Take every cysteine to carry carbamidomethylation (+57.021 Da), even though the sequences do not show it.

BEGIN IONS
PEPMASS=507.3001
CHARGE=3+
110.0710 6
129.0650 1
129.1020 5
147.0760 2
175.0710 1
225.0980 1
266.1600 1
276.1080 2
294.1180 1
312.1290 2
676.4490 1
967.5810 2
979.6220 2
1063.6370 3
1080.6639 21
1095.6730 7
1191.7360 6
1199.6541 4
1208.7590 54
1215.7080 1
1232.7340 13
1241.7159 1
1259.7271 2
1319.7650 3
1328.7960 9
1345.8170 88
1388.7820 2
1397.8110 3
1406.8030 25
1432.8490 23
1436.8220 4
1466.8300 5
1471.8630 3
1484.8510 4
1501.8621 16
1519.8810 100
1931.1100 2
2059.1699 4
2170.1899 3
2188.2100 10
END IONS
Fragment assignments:
676.4490	y5
979.6220	y7
1080.6639	y8
1208.7590	y9
1345.8170	y10
1432.8490	y11
175.0710	b2
312.1290	b3
1241.7159	b10
1388.7820	b11
1063.6370	y8-NH3
1191.7360	y9-NH3
1328.7960	y10-NH3
294.1180	b3-H2O
147.0760	a2
1519.8810	precursor
225.0980	int SH
266.1600	int HK
110.0710	Imm-H
Call: SSHKTFRIKRFL
Reliability: 99%
Modifications: none
Theoretical neutral mass: 1518.8783 Da
Cleavages seen: 8 of 11
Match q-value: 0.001
Protein: Large ribosomal subunit protein eL39 (RPL39, P62891)
Measured neutral mass: 1518.878 Da
Order taken from the database: F6-R7, I8-R10

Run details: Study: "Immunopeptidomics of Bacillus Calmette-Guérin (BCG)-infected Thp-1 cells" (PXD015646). The sample: organism: Homo sapiens infected with Mycobacterium bovis BCG; strain: THP-1; material: macrophage-like cells (PMA-differentiated); treatment: infection with BCG-GFP; extract: HLA class I-bound peptides (W6/32 immunoprecipitation); fraction: pooled even HPLC fractions. Note that the peptides were measured with no protease digestion. The instrument used was Orbitrap Fusion Lumos.